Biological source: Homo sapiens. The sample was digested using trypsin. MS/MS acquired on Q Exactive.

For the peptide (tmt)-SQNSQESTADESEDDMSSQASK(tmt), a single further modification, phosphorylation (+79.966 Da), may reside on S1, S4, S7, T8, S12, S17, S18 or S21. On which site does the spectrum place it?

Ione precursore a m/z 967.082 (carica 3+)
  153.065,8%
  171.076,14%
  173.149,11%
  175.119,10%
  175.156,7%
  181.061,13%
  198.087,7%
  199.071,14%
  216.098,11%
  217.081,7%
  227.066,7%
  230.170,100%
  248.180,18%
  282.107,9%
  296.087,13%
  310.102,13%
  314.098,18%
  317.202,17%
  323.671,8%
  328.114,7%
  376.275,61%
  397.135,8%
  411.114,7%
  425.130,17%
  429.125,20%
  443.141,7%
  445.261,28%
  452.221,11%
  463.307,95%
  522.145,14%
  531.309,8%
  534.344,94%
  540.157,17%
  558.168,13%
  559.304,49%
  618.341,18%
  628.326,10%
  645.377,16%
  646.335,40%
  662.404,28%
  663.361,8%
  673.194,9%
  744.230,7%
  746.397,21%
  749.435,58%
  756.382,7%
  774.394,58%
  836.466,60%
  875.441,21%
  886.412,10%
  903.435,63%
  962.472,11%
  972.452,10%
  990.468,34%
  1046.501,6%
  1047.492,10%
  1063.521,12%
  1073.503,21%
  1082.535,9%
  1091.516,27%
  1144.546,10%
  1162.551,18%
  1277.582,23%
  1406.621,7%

The modified residue is S12: (tmt)-SQNSQESTADES(ph)EDDMSSQASK(tmt). With the modification on S12 there is a fit to b8 at 1091.516, b9 at 1162.551 and b10 at 1277.582; with it on T8 there is not. Judged by b7 at 990.468, b8 at 1091.516 and b10 at 1277.582, the fit is to S12 and not to S7. Ion evidence (y6 at 836.466 and y8 at 1082.535) fits S12, not S17.

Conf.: very high, 99%
Assignments: internal SQ-H2O at 198.087, internal ES-H2O at 199.071, internal SQ at 216.098, internal ES at 217.081, tag ion at 230.170, b1 at 317.202, y1 at 376.275, b2 at 445.261, y2 at 463.307, a3 at 531.309, y3 at 534.344, b3 at 559.304, a4 at 618.341, b4-H2O at 628.326, y4-NH3 at 645.377, b4 at 646.335, y4 at 662.404, a5 at 746.397, y5 at 749.435, b5-H2O at 756.382, b5 at 774.394, y6 at 836.466, a6 at 875.441, b6-NH3 at 886.412, b6 at 903.435, a7 at 962.472, b7-H2O at 972.452, b7 at 990.468, a8 at 1063.521, b8-H2O at 1073.503, y8 at 1082.535, b8 at 1091.516, b9-H2O at 1144.546, b9 at 1162.551, b10 at 1277.582, b11 at 1406.621